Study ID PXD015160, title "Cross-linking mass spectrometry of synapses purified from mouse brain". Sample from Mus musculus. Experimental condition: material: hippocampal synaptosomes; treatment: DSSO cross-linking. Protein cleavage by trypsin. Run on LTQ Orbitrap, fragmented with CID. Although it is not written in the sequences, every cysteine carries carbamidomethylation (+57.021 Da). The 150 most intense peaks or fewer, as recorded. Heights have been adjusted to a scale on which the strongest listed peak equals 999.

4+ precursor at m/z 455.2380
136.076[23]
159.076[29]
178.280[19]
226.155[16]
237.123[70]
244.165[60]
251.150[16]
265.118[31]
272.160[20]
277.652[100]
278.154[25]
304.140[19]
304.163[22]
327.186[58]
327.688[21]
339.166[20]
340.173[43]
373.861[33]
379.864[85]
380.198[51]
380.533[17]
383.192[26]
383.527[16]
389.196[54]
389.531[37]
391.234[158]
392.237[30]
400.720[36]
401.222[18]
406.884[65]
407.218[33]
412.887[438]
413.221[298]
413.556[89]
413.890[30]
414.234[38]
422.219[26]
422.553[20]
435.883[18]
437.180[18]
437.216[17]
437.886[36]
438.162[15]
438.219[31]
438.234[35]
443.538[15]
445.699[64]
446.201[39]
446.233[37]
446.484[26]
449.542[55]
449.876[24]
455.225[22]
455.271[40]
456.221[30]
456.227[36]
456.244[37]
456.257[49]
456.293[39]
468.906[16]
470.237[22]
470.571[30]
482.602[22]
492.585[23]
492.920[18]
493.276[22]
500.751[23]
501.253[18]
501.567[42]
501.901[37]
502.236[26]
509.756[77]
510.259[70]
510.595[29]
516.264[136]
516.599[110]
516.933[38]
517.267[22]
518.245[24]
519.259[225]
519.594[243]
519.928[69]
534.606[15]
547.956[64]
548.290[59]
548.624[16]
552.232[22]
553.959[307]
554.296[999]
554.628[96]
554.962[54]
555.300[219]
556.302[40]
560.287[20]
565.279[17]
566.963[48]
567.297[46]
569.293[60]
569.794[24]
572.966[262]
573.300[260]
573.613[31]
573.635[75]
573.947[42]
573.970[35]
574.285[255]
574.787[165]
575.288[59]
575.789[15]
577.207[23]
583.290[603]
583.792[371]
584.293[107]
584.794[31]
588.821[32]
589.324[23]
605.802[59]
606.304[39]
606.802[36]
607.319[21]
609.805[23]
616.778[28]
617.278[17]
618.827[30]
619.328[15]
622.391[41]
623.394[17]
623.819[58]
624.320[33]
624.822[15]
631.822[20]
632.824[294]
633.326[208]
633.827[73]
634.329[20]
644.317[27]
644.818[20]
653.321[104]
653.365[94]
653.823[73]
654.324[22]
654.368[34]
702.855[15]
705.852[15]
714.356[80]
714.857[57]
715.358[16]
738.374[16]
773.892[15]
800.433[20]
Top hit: TGLAAVSHHGSFVYFPK
Estimated confidence: 0.99
Chemical formula: C86H124N22O22
Mass error: -1.7 ppm
Matched intensity: 63%
Source protein: NACHT domain- and WD repeat-containing protein 1 (Nwd1, A6H603)
Residues: 1215-1231
Species: Mus musculus
Observed mass: 1816.923 Da
Order taken from the database: H8-S11, P16-K17
Assignments:
136.08,imm Y
159.08,b2
226.16,y2-H2O
244.17,y2
272.16,b3
277.65,y4 2+
278.15,y4 2+ M+1
327.19,y5 2+
327.69,y5 2+ M+1
340.17,b11 3+
389.20,b12 3+
389.53,b12 3+ M+1
391.23,y3
392.24,y3 M+1
400.72,y6 2+
401.22,y6 2+ M+1
414.23,b5
422.22,b13 3+
422.55,b13 3+ M+1
435.88,y11 3+
468.91,y12 3+
492.59,y13 3+
492.92,y13 3+ M+1
500.75,b11-H2O 2+
501.25,b11-H2O 2+ M+1
509.76,b11 2+
510.26,b11 2+ M+1
516.26,y14 3+
516.60,y14 3+ M+1
516.93,y14 3+ M+2
517.27,y14 3+ M+3
553.96,y15 3+
554.30,y4
555.30,y4 M+1
556.30,y4 M+2
572.97,y16 3+
573.30,y16 3+ M+1
573.64,y16 3+ M+2
573.97,y16 3+ M+3
574.29,b12-H2O 2+
574.79,b12-H2O 2+ M+1
575.29,b12-H2O 2+ M+2
575.79,b12-H2O 2+ M+3
583.29,b12 2+
583.79,b12 2+ M+1
584.29,b12 2+ M+2
584.79,b12 2+ M+3
609.81,y10 2+
623.82,b13-H2O 2+
624.32,b13-H2O 2+ M+1
624.82,b13-H2O 2+ M+2
632.82,b13 2+
633.33,b13 2+ M+1
633.83,b13 2+ M+2
634.33,b13 2+ M+3
644.32,y11-H2O 2+
644.82,y11-H2O 2+ M+1
653.32,y11 2+
653.37,y5
653.82,y11 2+ M+1
654.32,y11 2+ M+2
654.37,y5 M+1
702.86,y12 2+
714.36,b14 2+
714.86,b14 2+ M+1
715.36,b14 2+ M+2
738.37,y13 2+
773.89,y14 2+
800.43,y6